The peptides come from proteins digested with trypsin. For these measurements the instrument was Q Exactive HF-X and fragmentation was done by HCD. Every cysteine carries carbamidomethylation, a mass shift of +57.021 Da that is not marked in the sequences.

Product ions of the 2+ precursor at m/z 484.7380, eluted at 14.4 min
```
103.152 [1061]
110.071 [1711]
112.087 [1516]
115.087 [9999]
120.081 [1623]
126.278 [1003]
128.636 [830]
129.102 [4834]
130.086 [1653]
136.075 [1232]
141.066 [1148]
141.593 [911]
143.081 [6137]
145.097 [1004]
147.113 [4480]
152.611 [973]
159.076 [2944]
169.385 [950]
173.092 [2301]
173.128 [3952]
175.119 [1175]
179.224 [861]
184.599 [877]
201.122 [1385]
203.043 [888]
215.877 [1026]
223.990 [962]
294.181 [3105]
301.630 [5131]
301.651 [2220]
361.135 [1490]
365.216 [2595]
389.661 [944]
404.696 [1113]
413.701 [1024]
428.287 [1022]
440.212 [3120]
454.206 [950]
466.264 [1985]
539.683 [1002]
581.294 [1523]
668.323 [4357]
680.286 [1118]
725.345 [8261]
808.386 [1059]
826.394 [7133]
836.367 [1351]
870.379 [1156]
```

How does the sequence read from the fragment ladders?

Precursor m/z = 484.7380, charge = 2+, neutral mass = 967.461 Da.

y-ion ladder, read starting at the C-terminus, from H2O plus a proton (19.018):
y1 147.113: +128.095 = K
y2 294.181: +147.068 = F
y3 365.216: +71.035 = A
y4 466.264: +101.048 = T
y5 581.294: +115.030 = D
y6 668.323: +87.029 = S
y7 725.345: +57.022 = G
y8 826.394: +101.049 = T
Final y -> MH+: 142.07 = perhaps A + A

Reading, N- to C-terminus: <142.07>TGSDTAFK (unresolved stretches are given as masses).

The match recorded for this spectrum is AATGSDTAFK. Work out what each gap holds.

142.07: AA, 142.074 by calculation
Peptide mass: 967.461 Da (calculated).

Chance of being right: 0.99
Peaks accounted for: a2 115.087; imm(F) 120.081; y1-H2O 129.102; y1-NH3 130.086; internal TG-H2O 141.066; b2 143.081; internal AT-CO 145.097; y1 147.113; internal TG 159.076; internal AT 173.092; y2 294.181; internal TGSD 361.135; y3 365.216; y8-H2O^2+ 404.696; y8^2+ 413.701; y9-H2O^2+ 440.212; y4 466.264; y5 581.294; y6 668.323; y7 725.345; y8-H2O 808.386; y8 826.394